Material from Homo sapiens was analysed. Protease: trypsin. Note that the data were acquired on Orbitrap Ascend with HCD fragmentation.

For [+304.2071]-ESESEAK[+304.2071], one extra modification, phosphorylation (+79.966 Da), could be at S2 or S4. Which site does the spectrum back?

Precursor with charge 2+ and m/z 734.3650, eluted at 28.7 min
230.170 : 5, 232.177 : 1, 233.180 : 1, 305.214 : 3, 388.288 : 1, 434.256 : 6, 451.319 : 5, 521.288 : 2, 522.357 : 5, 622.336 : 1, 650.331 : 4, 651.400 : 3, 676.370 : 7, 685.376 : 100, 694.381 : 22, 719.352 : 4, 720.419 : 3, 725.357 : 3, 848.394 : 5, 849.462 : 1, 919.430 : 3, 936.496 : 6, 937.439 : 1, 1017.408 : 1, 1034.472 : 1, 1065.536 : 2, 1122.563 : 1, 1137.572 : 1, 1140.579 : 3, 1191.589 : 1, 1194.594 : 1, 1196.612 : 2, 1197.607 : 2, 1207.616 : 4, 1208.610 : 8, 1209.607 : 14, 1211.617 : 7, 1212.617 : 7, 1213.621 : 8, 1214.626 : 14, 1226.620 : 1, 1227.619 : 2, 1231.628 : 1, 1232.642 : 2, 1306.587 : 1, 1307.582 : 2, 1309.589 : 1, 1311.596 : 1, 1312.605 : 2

The modification sits at S4, so the peptide is [+304.2071]-ESES[+79.9663]EAK[+304.2071]. A modification at S4 accounts for b(2) at 521.288 and b(3) at 650.331, whereas one at S2 does not.

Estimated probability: 99%
Peak identities: 305.214 tag ion, 434.256 b(1), 451.319 y(1), 521.288 b(2), 522.357 y(2), 622.336 a(3), 650.331 b(3), 651.400 y(3), 685.376 p-H3PO4++, 719.352 b(4)-H3PO4, 720.419 y(4)-H3PO4, 725.357 p-H2O++, 848.394 b(5)-H3PO4, 849.462 y(5)-H3PO4, 919.430 b(6)-H3PO4, 936.496 y(6)-H3PO4, 1017.408 b(6), 1034.472 y(6)